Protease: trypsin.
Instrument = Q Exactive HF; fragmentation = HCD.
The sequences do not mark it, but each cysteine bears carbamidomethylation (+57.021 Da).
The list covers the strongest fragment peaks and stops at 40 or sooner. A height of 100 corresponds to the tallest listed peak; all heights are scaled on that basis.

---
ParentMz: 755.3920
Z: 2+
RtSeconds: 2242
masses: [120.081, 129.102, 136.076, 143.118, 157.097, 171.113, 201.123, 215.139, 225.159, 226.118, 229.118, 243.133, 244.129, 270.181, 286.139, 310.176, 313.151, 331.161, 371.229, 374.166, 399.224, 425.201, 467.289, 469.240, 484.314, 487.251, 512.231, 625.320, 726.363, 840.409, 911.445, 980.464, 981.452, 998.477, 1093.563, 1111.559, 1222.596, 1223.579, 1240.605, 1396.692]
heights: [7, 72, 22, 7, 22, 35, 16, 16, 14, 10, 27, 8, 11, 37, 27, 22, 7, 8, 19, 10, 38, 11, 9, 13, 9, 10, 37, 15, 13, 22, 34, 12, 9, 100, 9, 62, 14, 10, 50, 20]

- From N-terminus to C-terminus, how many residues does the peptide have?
  Length: 14 residues.

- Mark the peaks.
  * 310.176 = y2+
* 425.201 = y3+
* 512.231 = y4+
* 625.320 = y5+
* 726.363 = y6+
* 840.409 = y7+
* 911.445 = y8+
* 998.477 = y9+
* 1111.559 = y10+
* 1240.605 = y11+
* 1396.692 = y13+
* 171.113 = b2+
* 270.181 = b3+
* 399.224 = b4+
* 980.464 = y9-H2O+
* 981.452 = y9-NH3+
* 1222.596 = y11-H2O+
* 1223.579 = y11-NH3+
* 143.118 = a2+
* 371.229 = a4+
* 129.102 = int(GV-CO)
* 157.097 = int(GV)
* 201.123 = int(LS)
* 215.139 = int(TL)
* 229.118 = int(VE)
* 243.133 = int(EL)
* 244.129 = int(DK)
* 286.139 = int(GVE)
* 313.151 = int(SDK-H2O)
* 331.161 = int(SDK)
* 374.166 = int(SANT)
* 136.076 = imm(Y)

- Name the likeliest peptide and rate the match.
  LGVELSANTLSDKY, probability 99%